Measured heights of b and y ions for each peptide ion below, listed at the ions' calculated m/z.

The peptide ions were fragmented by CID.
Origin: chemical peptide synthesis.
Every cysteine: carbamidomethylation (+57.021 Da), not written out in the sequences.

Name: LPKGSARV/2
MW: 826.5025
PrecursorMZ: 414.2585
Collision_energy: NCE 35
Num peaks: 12
211.14 69 b2
242.15 11 b5(2+)
274.19 23 y2
309.19 999 y6(2+)
339.24 80 b3
355.72 69 b7(2+)
357.72 907 y7(2+)
396.26 299 b4
432.26 46 y4
489.28 448 y5
617.37 207 y6
714.43 34 y7

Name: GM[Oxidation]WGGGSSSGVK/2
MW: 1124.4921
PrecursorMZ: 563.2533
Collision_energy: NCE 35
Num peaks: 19
205.06 160 b2
246.18 30 y2
303.20 30 y3
390.23 70 y4
391.14 240 b3
448.16 170 b4
461.22 290 y10(2+)
477.27 90 y5
505.19 90 b5
534.74 70 y11(2+)
621.32 130 y7
649.24 20 b7
678.34 360 y8
735.36 699 y9
736.27 250 b8
823.30 10 b9
880.33 70 b10
921.44 999 y10
979.39 70 b11

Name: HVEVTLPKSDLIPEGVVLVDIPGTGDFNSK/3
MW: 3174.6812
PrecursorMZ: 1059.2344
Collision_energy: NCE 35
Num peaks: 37
348.19 10 y3
465.25 30 b4
495.26 10 y4
566.29 20 b5
667.30 30 y6
679.38 210 b6
768.35 20 y7
776.43 10 b7
780.92 10 y15(2+)
808.44 20 b15(2+)
809.43 60 y16(2+)
825.37 30 y8
857.97 120 b16(2+)
904.53 60 b8
907.51 260 b17(2+)
922.43 999 y9
964.05 260 b18(2+)
991.56 20 b9
1013.58 370 b19(2+)
1035.51 150 y10
1071.10 170 b20(2+)
1106.58 20 b10
1127.64 639 b21(2+)
1136.59 40 y22(2+)
1150.54 270 y11
1176.16 10 b22(2+)
1204.68 10 b23(2+)
1219.67 10 b11
1249.61 230 y12
1305.70 10 y25(2+)
1332.75 220 b12
1362.69 110 y13
1461.76 50 y14
1471.78 40 b28(2+)
1515.30 20 b29(2+)
1617.85 10 y16
1843.94 20 y18

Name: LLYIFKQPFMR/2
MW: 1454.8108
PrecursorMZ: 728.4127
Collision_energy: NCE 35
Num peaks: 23
227.18 90 b2
306.16 20 y2
390.24 400 b3
403.72 20 y6(2+)
453.23 20 y3
477.25 100 y7(2+)
503.32 130 b4
533.80 180 y8(2+)
550.28 809 y4
575.84 10 b9(2+)
615.33 989 y9(2+)
641.36 30 b10(2+)
650.39 190 b5
671.87 180 y10(2+)
678.34 949 y5
778.49 60 b6
806.43 579 y6
906.54 340 b7
953.50 999 y7
1066.59 320 y8
1150.67 10 b9
1229.65 190 y9
1281.71 40 b10

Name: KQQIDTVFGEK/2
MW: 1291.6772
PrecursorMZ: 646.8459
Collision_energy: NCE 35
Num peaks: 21
257.16 80 b2
276.16 20 y2
333.18 160 y3
385.22 30 b3
480.25 370 y4
498.30 50 b4
509.27 20 b9(2+)
573.79 999 b10(2+)
579.31 120 y5
582.80 190 y10(2+)
613.33 280 b5
680.36 519 y6
714.38 30 b6
795.39 579 y7
813.45 130 b7
908.47 430 y8
960.51 110 b8
1017.54 50 b9
1036.53 619 y9
1146.58 200 b10
1164.59 410 y10

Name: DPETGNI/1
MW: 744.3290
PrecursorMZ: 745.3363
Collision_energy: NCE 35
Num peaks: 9
213.09 10 b2
246.14 20 y2
342.13 210 b3
404.21 220 y4
443.18 380 b4
500.20 320 b5
533.26 40 y5
614.24 999 b6
630.31 130 y6

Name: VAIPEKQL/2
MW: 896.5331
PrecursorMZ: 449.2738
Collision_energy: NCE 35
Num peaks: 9
171.11 120 b2
284.20 300 b3
307.68 40 y5(2+)
364.22 230 y6(2+)
383.73 20 b7(2+)
614.35 999 y5
638.39 20 b6
727.43 100 y6
766.45 50 b7

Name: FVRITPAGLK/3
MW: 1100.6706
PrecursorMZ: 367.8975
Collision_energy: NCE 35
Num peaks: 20
130.60 10 y2(2+)
147.11 20 y1
243.16 769 y5(2+)
247.14 60 b2
258.67 20 b4(2+)
293.68 50 y6(2+)
309.19 549 b5(2+)
317.22 160 y3
350.22 50 y7(2+)
357.72 70 b6(2+)
388.26 160 y4
393.24 90 b7(2+)
403.25 30 b3
421.75 20 b8(2+)
428.27 340 y8(2+)
478.29 180 b9(2+)
485.31 999 y5
516.33 60 b4
586.36 20 y6
617.38 280 b5

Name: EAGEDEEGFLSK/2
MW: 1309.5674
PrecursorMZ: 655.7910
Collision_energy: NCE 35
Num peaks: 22
201.09 30 b2
234.14 410 y2
347.23 609 y3
387.15 50 b4
462.72 20 y8(2+)
494.30 170 y4
502.18 40 b5
527.24 30 y9(2+)
551.32 759 y5
555.75 280 y10(2+)
591.27 40 y11(2+)
631.22 40 b6
680.36 529 y6
760.26 50 b7
809.40 400 y7
817.28 20 b8
924.43 999 y8
964.35 100 b9
1053.47 60 y9
1077.44 140 b10
1110.49 300 y10
1164.47 40 b11

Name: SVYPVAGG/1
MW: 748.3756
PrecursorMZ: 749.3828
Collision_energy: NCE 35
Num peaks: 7
350.17 10 b3
400.22 999 y5
447.22 30 b4
546.29 170 b5
563.28 420 y6
617.33 849 b6
674.35 260 b7

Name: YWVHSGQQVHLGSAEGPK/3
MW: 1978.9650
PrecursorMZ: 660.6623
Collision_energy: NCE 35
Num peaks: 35
301.19 90 y3
323.16 20 y7(2+)
350.15 280 b2
430.23 20 y4
448.24 100 y9(2+)
449.22 40 b3
493.73 40 b8(2+)
497.77 10 y10(2+)
501.27 20 y5
543.26 20 b9(2+)
561.80 20 y11(2+)
586.28 80 b4
588.30 40 y6
611.79 230 b10(2+)
625.83 50 y12(2+)
645.32 340 y7
654.34 80 y13(2+)
668.33 30 b11(2+)
673.31 30 b5
696.84 20 b12(2+)
697.85 579 y14(2+)
740.36 10 b13(2+)
758.40 270 y8
766.38 999 y15(2+)
815.92 759 y16(2+)
840.40 180 b15(2+)
858.39 20 b7
868.91 40 b16(2+)
895.46 170 y9
908.96 20 y17(2+)
986.45 50 b8
994.53 30 y10
1085.52 80 b9
1122.59 10 y11
1307.67 20 y13

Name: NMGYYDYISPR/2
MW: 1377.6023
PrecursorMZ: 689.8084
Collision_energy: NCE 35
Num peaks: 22
246.09 180 b2
272.17 340 y2
303.11 210 b3
359.20 300 y3
375.69 40 y6(2+)
457.22 10 y7(2+)
466.18 210 b4
472.29 130 y4
538.76 20 y8(2+)
567.27 60 y9(2+)
629.24 160 b5
632.79 160 y10(2+)
635.35 180 y5
744.27 90 b6
750.38 310 y6
907.33 80 b7
913.44 999 y7
1020.41 180 b8
1076.50 250 y8
1107.45 300 b9
1133.53 999 y9
1204.50 30 b10

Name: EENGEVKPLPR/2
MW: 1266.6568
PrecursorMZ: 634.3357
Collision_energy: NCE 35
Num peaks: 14
272.17 120 y2
355.24 80 y6(2+)
448.27 80 y8(2+)
482.31 999 y4
505.29 440 y9(2+)
559.20 120 b5
569.81 160 y10(2+)
610.40 480 y5
658.27 80 b6
709.47 480 y6
838.51 80 y7
895.54 120 y8
996.50 80 b9
1009.58 80 y9

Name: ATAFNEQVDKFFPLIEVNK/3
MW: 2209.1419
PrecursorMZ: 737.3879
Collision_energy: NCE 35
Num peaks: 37
244.13 20 b3
360.22 20 y3
391.20 10 b4
406.75 340 y7(2+)
480.28 110 y8(2+)
489.27 50 y4
505.24 10 b5
552.77 20 b10(2+)
553.82 30 y9(2+)
602.35 100 y5
617.86 50 y10(2+)
626.30 110 b11(2+)
634.28 10 b6
675.38 40 y11(2+)
699.84 390 b12(2+)
715.43 100 y6
724.91 40 y12(2+)
748.36 20 b13(2+)
788.94 20 y13(2+)
804.91 50 b14(2+)
812.49 999 y7
853.46 30 y14(2+)
861.41 90 b8
910.48 110 y15(2+)
925.97 40 b16(2+)
959.56 100 y8
975.50 40 b17(2+)
976.44 40 b9
984.02 180 y16(2+)
1019.54 340 y17(2+)
1032.53 20 b18(2+)
1070.06 10 y18(2+)
1104.53 30 b10
1106.62 30 y9
1234.72 20 y10
1251.60 70 b11
1398.67 110 b12